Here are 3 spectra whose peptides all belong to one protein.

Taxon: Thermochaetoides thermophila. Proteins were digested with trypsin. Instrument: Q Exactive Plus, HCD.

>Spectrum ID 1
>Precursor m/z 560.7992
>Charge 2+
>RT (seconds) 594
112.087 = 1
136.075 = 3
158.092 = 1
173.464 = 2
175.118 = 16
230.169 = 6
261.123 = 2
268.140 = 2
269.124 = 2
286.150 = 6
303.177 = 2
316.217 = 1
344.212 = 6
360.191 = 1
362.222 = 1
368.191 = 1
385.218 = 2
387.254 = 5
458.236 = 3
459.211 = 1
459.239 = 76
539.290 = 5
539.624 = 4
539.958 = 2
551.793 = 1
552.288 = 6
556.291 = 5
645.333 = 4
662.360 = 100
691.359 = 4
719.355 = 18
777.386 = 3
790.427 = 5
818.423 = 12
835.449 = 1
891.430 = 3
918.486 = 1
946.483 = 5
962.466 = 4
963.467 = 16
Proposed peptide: [+229.1629]-NDPYVQR [very strong]
Matched peaks: 175.118 (y1) | 303.177 (y2) | 662.360 (y5) | 777.386 (y6) | 344.212 (b1) | 459.239 (b2) | 556.291 (b3) | 719.355 (b4) | 818.423 (b5) | 946.483 (b6) | 158.092 (y1-NH3) | 286.150 (y2-NH3) | 385.218 (y3-NH3) | 645.333 (y5-NH3) | 316.217 (a1) | 691.359 (a4) | 790.427 (a5) | 918.486 (a6) | 551.793 (precursor-H2O++) | 552.288 (precursor-NH3++) | 261.123 (PY internal) | 360.191 (PYV internal) | 112.087 (imm R-NH3) | 136.075 (imm Y) | 230.169 (whole tag)

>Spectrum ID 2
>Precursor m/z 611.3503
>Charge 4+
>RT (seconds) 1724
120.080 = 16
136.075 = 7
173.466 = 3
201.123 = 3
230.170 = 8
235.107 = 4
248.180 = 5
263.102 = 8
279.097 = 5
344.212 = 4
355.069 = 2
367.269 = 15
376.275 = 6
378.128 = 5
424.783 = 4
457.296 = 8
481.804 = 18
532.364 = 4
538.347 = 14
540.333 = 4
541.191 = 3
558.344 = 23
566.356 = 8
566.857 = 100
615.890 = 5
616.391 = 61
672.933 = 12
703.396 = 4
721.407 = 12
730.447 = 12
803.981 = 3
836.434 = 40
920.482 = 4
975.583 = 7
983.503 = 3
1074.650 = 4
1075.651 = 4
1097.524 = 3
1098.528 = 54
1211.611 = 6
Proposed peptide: [+229.1629]-NLTYDFDIVGINDK[+229.1629]K[+229.1629] [very strong]
Matched peaks: 376.275 (y1) | 367.269 (y2++) | 424.783 (y3++) | 481.804 (y4++) | 538.347 (y5++) | 566.857 (y6++) | 616.391 (y7++) | 672.933 (y8++) | 730.447 (y9++) | 803.981 (y10++) | 344.212 (b1) | 457.296 (b2) | 558.344 (b3) | 721.407 (b4) | 836.434 (b5) | 983.503 (b6) | 1098.528 (b7) | 1211.611 (b8) | 540.333 (b3-H2O) | 703.396 (b4-H2O) | 235.107 (DF-CO internal) | 263.102 (DF internal) | 279.097 (YD internal) | 378.128 (DFD internal) | 541.191 (YDFD internal) | 120.080 (imm F) | 136.075 (imm Y) | 230.170 (whole tag)

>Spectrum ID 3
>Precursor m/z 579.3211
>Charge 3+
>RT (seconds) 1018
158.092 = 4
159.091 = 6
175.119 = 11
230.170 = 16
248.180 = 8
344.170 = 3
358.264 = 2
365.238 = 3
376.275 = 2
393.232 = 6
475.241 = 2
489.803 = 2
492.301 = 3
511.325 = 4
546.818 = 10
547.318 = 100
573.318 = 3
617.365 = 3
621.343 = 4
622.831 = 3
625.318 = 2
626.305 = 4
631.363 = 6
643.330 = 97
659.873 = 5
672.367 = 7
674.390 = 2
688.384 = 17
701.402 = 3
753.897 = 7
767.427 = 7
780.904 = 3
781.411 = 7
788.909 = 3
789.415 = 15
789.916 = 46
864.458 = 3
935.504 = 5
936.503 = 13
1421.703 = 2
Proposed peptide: [+229.1629]-YVEK[+229.1629]DPAGGWR [very strong]
Matched peaks: 175.119 (y1) | 475.241 (y4) | 643.330 (y6) | 622.831 (y9++) | 672.367 (y10++) | 393.232 (b1) | 492.301 (b2) | 621.343 (b3) | 489.803 (b4++) | 547.318 (b5++) | 631.363 (b7++) | 659.873 (b8++) | 688.384 (b9++) | 158.092 (y1-NH3) | 344.170 (y2-NH3) | 626.305 (y6-NH3) | 365.238 (a1) | 573.318 (precursor-H2O+++) | 701.402 (VEK[+229.1629]D internal) | 159.091 (imm W) | 230.170 (whole tag)

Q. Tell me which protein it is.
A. Cholesterol oxidase (CTHT_0027980, G0S7F7, Chaetomium thermophilum).

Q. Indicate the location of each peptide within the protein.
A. YVEKDPAGGWR (360-370), NLTYDFDIVGINDKK (841-855), NDPYVQR (1171-1177).

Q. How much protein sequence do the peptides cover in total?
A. 2%, that is 33 of 1364 residues.